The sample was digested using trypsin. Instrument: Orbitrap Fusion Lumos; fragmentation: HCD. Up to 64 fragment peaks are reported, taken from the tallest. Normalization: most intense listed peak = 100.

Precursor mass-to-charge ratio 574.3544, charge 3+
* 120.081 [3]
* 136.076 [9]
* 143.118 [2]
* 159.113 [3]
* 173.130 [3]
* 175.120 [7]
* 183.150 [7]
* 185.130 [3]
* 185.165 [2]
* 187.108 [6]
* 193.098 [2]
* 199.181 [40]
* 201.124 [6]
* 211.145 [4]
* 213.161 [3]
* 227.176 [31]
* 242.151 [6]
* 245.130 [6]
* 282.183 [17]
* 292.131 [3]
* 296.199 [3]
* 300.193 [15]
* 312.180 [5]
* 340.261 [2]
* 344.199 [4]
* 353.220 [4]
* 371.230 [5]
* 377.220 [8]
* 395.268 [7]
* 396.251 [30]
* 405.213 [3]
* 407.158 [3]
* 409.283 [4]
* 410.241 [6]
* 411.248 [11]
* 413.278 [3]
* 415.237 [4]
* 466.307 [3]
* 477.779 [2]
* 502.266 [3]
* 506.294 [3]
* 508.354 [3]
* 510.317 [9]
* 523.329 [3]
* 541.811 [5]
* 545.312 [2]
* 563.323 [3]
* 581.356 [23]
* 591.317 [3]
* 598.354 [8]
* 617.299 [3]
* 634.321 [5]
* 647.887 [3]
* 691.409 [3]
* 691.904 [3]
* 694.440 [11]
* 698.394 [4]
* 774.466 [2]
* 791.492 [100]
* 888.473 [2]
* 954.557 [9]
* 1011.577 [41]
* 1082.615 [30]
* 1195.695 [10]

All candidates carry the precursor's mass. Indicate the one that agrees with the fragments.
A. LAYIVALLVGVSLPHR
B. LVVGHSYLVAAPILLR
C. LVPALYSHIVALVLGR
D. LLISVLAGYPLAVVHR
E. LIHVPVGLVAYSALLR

(D)

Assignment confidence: 99%
Peak assignments: 791.492 = y7, 1011.577 = y9, 199.181 = a2, 227.176 = b2, 1082.615 = y10, 396.251 = y7²⁺, 581.356 = y5, 282.183 = int(PLA), 300.193 = int(ISV), 411.248 = y3, 694.440 = y6, 1195.695 = y11, 954.557 = y8, 510.317 = y4, 136.076 = Y immonium, 598.354 = y11²⁺, 175.120 = y1, 183.150 = int(PL-CO), 201.124 = int(IS), 187.108 = int(SV), 242.151 = int(LAG), 371.230 = int(SVLA), 312.180 = y2, 541.811 = y10²⁺, 211.145 = int(PL), 409.283 = b4-H2O, 159.113 = int(SV-CO), 413.278 = int(LISV), 508.354 = b5-H2O, 506.294 = y9²⁺, 292.131 = int(AGY), 213.161 = int(VL), 185.130 = int(LA), 173.130 = int(IS-CO), 405.213 = int(LAGY), 647.887 = y12²⁺, 691.409 = y13²⁺, 477.779 = y8²⁺, 185.165 = int(VL-CO), 774.466 = y7-NH3, 340.261 = b3